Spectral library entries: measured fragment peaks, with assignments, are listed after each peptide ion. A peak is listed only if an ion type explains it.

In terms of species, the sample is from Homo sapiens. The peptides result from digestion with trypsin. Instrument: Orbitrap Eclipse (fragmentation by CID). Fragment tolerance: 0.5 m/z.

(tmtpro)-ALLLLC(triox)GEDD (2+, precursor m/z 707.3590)
249.10/17 [y2]  376.25/19 [b1]  435.13/8 [y4]  472.29/7 [b2-NH3]
489.34/43 [b2]  490.38/5 [b2 isotope]  568.12/12 [y5-H2O]  569.25/6 [y5-H2O isotope]
586.11/39 [y5]  587.15/5 [y5 isotope]  602.44/85 [b3]  603.45/11 [b3 isotope]
681.23/13 [y6-H2O]  699.23/7 [y6]  715.56/44 [b4]  716.58/8 [b4 isotope]
794.33/10 [y7-H2O]  812.27/36 [y7]  813.34/7 [y7 isotope]  828.63/100 [b5]
829.62/23 [b5 isotope]  907.38/5 [y8-H2O]  925.38/23 [y8]  926.33/5 [y8 isotope]
979.63/14 [b6]  1020.45/3 [y9-H2O]  1036.61/6 [b7]  1038.45/13 [y9]
1039.48/4 [y9 isotope]  1165.66/58 [b8]  1166.69/15 [b8 isotope]
Probability correct: 90%

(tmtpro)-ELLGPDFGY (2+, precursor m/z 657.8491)
386.14/16 [y3]  434.28/34 [b1]  547.35/100 [b2]  548.39/26 [b2 isotope]
580.18/16 [y5-H2O]  598.32/43 [y5]  632.50/23 [a3]  637.28/26 [y6-H2O]
648.70/26 [prec-H2O++]  717.45/54 [b4]  718.50/15 [b4 isotope]  768.37/24 [y7]
769.42/13 [y7 isotope]  881.41/16 [y8]  929.52/84 [b6]  930.54/21 [b6 isotope]
1076.60/33 [b7]  1133.61/20 [b8]
Probability correct: 99%

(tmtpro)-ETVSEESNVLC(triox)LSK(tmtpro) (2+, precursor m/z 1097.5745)
434.30/14 [b1]  451.32/36 [y1]  535.30/9 [b2]  538.38/100 [y2]
539.32/9 [y2 isotope]  634.42/48 [b3]  635.43/8 [b3 isotope]  651.46/28 [y3]
721.45/8 [b4]  784.50/9 [y4-H2O]  802.42/50 [y4]  803.39/9 [y4 isotope]
832.50/9 [b5-H2O]  850.52/26 [b5]  915.50/30 [y5]  916.65/10 [y5 isotope]
979.54/32 [b6]  980.63/11 [b6 isotope]  1014.65/12 [y6]  1066.55/25 [b7]
1067.45/7 [b7 isotope]  1128.70/15 [y7]  1180.57/11 [b8]  1215.67/24 [y8]
1216.72/8 [y8 isotope]  1279.64/40 [b9]  1280.57/12 [b9 isotope]  1344.77/15 [y9]
1374.70/7 [b10-H2O]  1392.78/79 [b10]  1393.82/20 [b10 isotope]  1543.74/13 [b11]
1560.80/39 [y11]  1561.82/11 [y11 isotope]  1638.85/11 [b12-H2O]  1656.84/43 [b12]
1657.82/11 [b12 isotope]  1725.83/8 [b13-H2O]  1743.87/19 [b13]  1760.88/23 [y13]
Probability correct: 90%